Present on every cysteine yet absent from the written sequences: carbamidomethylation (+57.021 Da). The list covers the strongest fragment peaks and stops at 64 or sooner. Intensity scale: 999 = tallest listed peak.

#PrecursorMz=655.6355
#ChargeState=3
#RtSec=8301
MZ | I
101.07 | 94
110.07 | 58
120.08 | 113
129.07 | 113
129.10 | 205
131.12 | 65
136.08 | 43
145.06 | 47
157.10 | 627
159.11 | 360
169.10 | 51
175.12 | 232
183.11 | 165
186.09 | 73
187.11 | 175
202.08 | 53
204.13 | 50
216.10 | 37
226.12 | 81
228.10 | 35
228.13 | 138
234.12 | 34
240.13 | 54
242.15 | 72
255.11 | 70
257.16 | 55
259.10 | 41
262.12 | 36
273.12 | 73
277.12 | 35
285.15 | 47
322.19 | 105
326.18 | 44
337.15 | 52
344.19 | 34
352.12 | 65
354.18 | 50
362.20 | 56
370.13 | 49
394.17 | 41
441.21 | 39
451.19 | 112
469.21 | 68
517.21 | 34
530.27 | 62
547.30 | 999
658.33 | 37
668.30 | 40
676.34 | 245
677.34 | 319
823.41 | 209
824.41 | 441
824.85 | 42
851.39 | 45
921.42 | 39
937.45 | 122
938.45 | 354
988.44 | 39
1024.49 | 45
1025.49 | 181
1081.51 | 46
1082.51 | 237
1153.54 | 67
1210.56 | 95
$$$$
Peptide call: SVLQDSPSYHWTSDGTGK
Reliability: highly likely, 90%
Next best: none
Modified residues: none; Theoretical neutral mass: 1963.8912 Da; Precursor error: -3.3 ppm; Share of listed intensity explained: 17%; Backbone bonds with an ion: 6 of 17; Protein: Heat shock protein 75 kDa, mitochondrial (TRIADDRAFT_25786, B3RX84); Protein positions: 149-166; Precursor neutral mass: 1963.885 Da; Stretches of unproven order: S1-V2, L3-S6, P7-Y9, W11-D14, G15-T16, G17-K18
Assignments:
101.07,Imm-Q
110.07,Imm-H
129.10,y1-H2O
136.08,Imm-Y
159.11,a2
169.10,b2-H2O
187.11,b2
204.13,y2
344.19,y4-H2O
362.20,y4
668.30,y12++
824.85,y15-NH3++
851.39,y8
988.44,y9
Probable co-eluting peptide: VGAGSNFEPQFR/2 at m/z 654.82, with b2 157.10, y1 175.12, b3 228.13, b4 285.15, y2 322.19, y4 547.30, y5 676.34, y6 823.41, y7 937.45, y9 1081.51

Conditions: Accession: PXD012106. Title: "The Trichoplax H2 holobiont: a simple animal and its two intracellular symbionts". The biological source of the sample is Trichoplax sp. H2. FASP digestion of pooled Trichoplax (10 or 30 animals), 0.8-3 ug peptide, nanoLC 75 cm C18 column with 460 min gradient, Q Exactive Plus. Sample conditions: material: whole animals. The enzyme used for digestion was trypsin. Fragmentation type: HCD.